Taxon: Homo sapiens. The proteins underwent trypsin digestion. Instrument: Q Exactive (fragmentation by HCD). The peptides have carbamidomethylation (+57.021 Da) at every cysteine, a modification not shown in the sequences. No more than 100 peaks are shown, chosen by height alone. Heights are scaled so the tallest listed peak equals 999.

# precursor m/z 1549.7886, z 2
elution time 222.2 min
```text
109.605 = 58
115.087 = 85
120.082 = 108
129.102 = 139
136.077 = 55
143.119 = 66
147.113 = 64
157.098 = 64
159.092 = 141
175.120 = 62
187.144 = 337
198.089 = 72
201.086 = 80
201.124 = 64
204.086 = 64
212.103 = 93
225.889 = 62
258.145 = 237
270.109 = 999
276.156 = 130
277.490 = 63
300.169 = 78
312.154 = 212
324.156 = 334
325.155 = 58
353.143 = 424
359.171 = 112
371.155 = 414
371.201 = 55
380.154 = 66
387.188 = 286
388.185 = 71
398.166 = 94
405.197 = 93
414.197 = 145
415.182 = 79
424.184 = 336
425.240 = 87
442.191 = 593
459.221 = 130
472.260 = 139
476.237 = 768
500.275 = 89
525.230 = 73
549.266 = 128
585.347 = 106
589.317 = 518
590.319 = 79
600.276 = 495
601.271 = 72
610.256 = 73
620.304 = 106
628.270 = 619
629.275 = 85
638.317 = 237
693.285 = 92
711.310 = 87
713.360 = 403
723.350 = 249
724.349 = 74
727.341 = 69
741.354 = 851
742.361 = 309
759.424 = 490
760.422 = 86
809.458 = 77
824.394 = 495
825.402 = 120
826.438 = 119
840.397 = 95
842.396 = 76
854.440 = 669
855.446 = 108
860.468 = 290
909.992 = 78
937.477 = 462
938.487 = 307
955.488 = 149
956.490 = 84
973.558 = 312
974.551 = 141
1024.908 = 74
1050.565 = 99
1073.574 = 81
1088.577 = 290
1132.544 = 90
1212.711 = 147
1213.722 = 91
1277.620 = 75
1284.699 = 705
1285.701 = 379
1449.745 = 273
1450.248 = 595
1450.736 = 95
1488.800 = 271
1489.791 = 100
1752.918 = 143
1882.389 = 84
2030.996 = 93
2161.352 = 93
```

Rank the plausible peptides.
1. TIPGDTAWLLYDTYGFPVDLTGLIAEEK [99%]

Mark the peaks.
m/z 270.109: internal PGD
m/z 476.237: y4
m/z 1284.699: y12
m/z 628.270: internal PGDTAW
m/z 442.191: internal PGDTA
m/z 589.317: y5
m/z 824.394: b8-H2O
m/z 759.424: y7
m/z 937.477: b9-H2O
m/z 371.155: internal PGDT
m/z 1285.701: y12 isotope
m/z 187.144: a2
m/z 973.558: y9
m/z 938.487: b9-H2O isotope
m/z 860.468: y8
m/z 1088.577: y10
m/z 387.188: y3-H2O
m/z 1488.800: y14
m/z 638.317: b7-H2O
m/z 258.145: y2-H2O
m/z 312.154: internal PVD
m/z 955.488: b9
m/z 1752.918: y16
m/z 159.092: W immonium
m/z 129.102: y1-H2O
m/z 276.156: y2
m/z 459.221: internal FPVD
m/z 825.402: b8-H2O isotope
m/z 826.438: y15(2+)
m/z 359.171: internal TAW
m/z 120.082: F immonium
m/z 1489.791: y14 isotope
m/z 1050.565: b10-H2O
m/z 2030.996: y18
m/z 405.197: y3
m/z 425.240: internal PVDL
m/z 760.422: y7 isotope
m/z 629.275: internal PGDTAW isotope
m/z 956.490: b9 isotope
m/z 590.319: y5 isotope
m/z 842.396: b8
m/z 147.113: y1
m/z 136.077: Y immonium

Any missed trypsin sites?
No site was missed.